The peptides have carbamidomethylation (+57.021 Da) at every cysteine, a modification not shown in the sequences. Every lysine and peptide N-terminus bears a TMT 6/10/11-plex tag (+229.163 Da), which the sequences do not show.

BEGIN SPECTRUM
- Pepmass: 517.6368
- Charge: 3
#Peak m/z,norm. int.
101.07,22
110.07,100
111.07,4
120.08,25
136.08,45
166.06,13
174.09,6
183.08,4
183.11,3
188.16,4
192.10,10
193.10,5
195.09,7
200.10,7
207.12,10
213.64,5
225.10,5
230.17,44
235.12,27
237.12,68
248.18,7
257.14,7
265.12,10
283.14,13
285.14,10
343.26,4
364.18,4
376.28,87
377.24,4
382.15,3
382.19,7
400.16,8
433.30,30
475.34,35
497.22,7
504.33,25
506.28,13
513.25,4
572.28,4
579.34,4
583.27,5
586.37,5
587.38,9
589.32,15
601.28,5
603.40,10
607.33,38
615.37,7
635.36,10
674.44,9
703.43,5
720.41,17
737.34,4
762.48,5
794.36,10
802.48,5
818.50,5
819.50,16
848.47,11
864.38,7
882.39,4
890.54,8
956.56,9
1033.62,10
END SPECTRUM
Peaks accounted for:
* 376.28 = y1 +K
* 433.30 = y2 +G
* 504.33 = y3 +A
* 703.43 = y5 +AQ
* 377.24 = b1 +F
* 506.28 = b2 +E
* 607.33 = b3 +T
* 720.41 = b4 +L
* 848.47 = b5 +Q
* 615.37 = y4-NH3
* 589.32 = b3-H2O
* 579.34 = a3
* 101.07 = imm. Q
* 120.08 = imm. F
* 230.17 = tag ion
Top candidate: FETLQAQAGK [99%]
Chemical formula: C64[13C]8H117N15[15N]2O20; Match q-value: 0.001; Protein: Keratin, type II cytoskeletal 7 (KRT7, P08729); Position in protein: 287-296; Taxon: Homo sapiens

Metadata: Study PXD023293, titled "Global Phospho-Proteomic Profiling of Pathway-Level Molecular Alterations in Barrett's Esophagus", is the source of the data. The sample was taken from Homo sapiens. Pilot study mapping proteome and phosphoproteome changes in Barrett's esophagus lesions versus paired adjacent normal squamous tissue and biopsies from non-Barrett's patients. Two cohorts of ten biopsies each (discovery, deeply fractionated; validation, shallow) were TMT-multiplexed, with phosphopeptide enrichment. The sample: material: esophageal biopsy; multiplexed: Barrett's esophagus, paired adjacent normal and non-Barrett's control biopsies. Peptides were produced with trypsin as the protease. Acquired on Q Exactive HF-X. Where isotope peaks gave a fragment's charge, it was converted to its singly charged m/z.